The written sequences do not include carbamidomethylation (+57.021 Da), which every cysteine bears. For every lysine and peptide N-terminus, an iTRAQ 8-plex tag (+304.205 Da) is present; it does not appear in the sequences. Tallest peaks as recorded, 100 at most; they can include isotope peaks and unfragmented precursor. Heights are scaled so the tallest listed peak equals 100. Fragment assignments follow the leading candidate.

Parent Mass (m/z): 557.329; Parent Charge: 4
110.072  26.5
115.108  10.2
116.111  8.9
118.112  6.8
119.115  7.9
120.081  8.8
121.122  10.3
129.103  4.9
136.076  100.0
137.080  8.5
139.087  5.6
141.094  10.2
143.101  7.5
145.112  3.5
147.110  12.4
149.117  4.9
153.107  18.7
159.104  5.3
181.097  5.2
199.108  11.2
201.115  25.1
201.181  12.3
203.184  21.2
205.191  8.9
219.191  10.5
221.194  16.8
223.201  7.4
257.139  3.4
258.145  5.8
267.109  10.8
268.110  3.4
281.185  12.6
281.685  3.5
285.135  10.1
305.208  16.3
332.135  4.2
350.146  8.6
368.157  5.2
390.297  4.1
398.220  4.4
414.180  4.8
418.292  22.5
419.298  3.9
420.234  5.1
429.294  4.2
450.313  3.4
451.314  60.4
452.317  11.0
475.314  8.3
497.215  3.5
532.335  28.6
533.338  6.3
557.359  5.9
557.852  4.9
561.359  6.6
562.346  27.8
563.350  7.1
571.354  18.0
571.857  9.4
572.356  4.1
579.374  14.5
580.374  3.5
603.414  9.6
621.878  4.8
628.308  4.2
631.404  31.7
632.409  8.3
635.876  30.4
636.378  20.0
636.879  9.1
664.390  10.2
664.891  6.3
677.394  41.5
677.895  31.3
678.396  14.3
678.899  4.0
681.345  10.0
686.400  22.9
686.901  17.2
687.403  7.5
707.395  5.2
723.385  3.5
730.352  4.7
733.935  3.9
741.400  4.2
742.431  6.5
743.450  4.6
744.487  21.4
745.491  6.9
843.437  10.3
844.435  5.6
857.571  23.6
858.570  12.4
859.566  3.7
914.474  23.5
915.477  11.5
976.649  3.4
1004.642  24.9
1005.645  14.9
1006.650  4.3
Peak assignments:
451.314  y(1)
579.374  y(2)
742.431  y(3)
418.292  b(1)
475.314  b(2)
532.335  b(3)
631.404  b(4)
744.487  b(5)
857.571  b(6)
1004.642  b(7)
571.354  b(8)++
635.876  b(9)++
686.400  b(10)++
561.359  y(2)-H2O
562.346  y(2)-NH3
677.394  b(10)-H2O++
733.935  b(11)-H2O++
390.297  a(1)
603.414  a(4)
976.649  a(7)
257.139  internal FH-CO
267.109  internal HE
285.135  internal FH
350.146  internal HET-H2O
368.157  internal HET
110.072  imm H
136.076  imm Y
115.108  tag reporter
116.111  tag reporter
118.112  tag reporter
119.115  tag reporter
121.122  tag reporter
137.080  imm Y 13C
268.110  internal HE 13C
419.298  b(1) 13C
452.317  y(1) 13C
533.338  b(3) 13C
563.350  y(2)-NH3 13C
571.857  b(8)++ 13C
572.356  b(8)++ 13C2
580.374  y(2) 13C
632.409  b(4) 13C
636.378  b(9)++ 13C
636.879  b(9)++ 13C2
677.895  b(10)-H2O++ 13C
678.396  b(10)-H2O++ 13C2
678.899  b(10)-H2O++ 13C3
686.901  b(10)++ 13C
687.403  b(10)++ 13C2
745.491  b(5) 13C
858.570  b(6) 13C
859.566  b(6) 13C2
1005.645  b(7) 13C
1006.650  b(7) 13C2
Best candidate: IGGVILFHETLYQK
Chance of being right: 0.99
Bonds covered: 13 of 13
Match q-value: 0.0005
Precursor neutral mass: 2225.287 Da
Specificity: one end was not made by the enzyme

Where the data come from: The material is from Sus scrofa domesticus. Recorded for this sample: run type: fraction series; strain: Duroc x Landrace x Large White crossbred; material: longissimus dorsi skeletal muscle; multiplexed diets: control (1.31% lysine), lysine deficiency (0.83% lysine), lysine rescue, pooled reference; fraction: 10. Digestion enzyme: trypsin. Acquired on Orbitrap Fusion with HCD.